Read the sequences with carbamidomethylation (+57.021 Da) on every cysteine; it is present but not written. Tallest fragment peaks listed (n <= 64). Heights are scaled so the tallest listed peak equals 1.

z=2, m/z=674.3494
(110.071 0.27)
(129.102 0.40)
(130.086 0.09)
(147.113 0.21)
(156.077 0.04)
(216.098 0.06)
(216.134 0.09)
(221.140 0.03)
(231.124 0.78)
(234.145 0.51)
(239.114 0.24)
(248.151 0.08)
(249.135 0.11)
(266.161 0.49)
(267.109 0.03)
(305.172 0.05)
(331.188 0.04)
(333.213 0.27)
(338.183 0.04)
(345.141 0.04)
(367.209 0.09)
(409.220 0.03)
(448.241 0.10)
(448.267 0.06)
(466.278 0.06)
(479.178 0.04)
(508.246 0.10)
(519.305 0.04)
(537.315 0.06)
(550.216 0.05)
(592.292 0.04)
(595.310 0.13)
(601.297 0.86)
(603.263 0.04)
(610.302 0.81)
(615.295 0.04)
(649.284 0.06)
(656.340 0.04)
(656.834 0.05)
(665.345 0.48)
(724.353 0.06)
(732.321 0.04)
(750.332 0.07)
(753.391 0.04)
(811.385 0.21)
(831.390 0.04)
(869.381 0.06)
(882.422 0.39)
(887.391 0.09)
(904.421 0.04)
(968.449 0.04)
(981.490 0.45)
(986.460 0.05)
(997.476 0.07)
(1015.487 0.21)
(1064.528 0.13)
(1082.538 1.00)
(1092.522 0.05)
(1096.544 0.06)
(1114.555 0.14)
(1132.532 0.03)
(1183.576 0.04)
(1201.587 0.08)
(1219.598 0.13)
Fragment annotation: [(147.11, "y(1)+"), (234.15, "y(2)+"), (333.21, "y(3)+"), (448.24, "y(4)+"), (595.31, "y(5)+"), (724.35, "y(6)+"), (811.39, "y(7)+"), (882.42, "y(8)+"), (981.49, "y(9)+"), (1082.54, "y(10)+"), (1219.60, "y(11)+"), (610.30, "y(11)++"), (266.16, "b(2)+"), (367.21, "b(3)+"), (466.28, "b(4)+"), (537.32, "b(5)+"), (753.39, "b(7)+"), (1015.49, "b(9)+"), (508.25, "b(9)++"), (1114.56, "b(10)+"), (1201.59, "b(11)+"), (601.30, "b(11)++"), (129.10, "y(1)-H2O+"), (130.09, "y(1)-NH3+"), (216.13, "y(2)-H2O+"), (1064.53, "y(10)-H2O+"), (248.15, "b(2)-H2O+"), (249.14, "b(2)-NH3+"), (448.27, "b(4)-H2O+"), (519.31, "b(5)-H2O+"), (997.48, "b(9)-H2O+"), (1096.54, "b(10)-H2O+"), (1183.58, "b(11)-H2O+"), (592.29, "b(11)-H2O++"), (665.35, "parent-H2O++"), (239.11, "int(HT)"), (338.18, "int(HTV)"), (409.22, "int(HTVA)"), (479.18, "int(SEFD)"), (110.07, "H immonium")]
What it could be:
1. KHTVASEFDVSK [firm]
Modified residues: none
Formula: C59H94N16O20
Calculated monoisotopic mass: 1346.6830 Da
Share of listed intensity explained: 82%
Bonds covered: 11 of 11
Protein's organism: Sulfurospirillum multivorans
Observed mass: 1346.684 Da
Order not fixed by the main ion series: none

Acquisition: Species in the dataset: Sulfurospirillum multivorans and Sulfurospirillum cavolei NBRC 109482. The peptides result from digestion with trypsin. Acquisition: HCD on Orbitrap Fusion.